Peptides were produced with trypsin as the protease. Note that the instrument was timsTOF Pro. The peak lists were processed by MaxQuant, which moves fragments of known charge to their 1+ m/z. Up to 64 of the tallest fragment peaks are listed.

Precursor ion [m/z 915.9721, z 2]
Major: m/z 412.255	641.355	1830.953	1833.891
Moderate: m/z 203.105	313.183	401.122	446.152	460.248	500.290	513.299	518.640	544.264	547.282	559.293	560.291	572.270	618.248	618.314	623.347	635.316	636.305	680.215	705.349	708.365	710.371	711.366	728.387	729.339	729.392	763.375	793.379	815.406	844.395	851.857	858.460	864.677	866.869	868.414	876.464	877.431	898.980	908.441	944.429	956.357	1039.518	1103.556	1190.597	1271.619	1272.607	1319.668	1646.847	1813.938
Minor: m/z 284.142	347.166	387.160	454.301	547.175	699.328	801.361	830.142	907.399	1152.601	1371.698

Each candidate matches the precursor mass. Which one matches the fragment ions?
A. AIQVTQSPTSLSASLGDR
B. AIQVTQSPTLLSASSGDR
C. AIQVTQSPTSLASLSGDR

A fits best.

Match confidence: high
Identified fragments: {"347.17": "y3", "460.25": "y4", "547.28": "y5", "618.31": "y6", "705.35": "y7", "1103.56": "y11", "1190.60": "y12", "710.37": "y14^2+", "1646.85": "y16", "313.18": "b3", "412.26": "b4", "513.30": "b5", "641.36": "b6", "728.39": "b7", "1371.70": "b14", "815.41": "y16-17^2+", "623.35": "b6-18", "711.37": "b7-17", "1830.95": "prec"}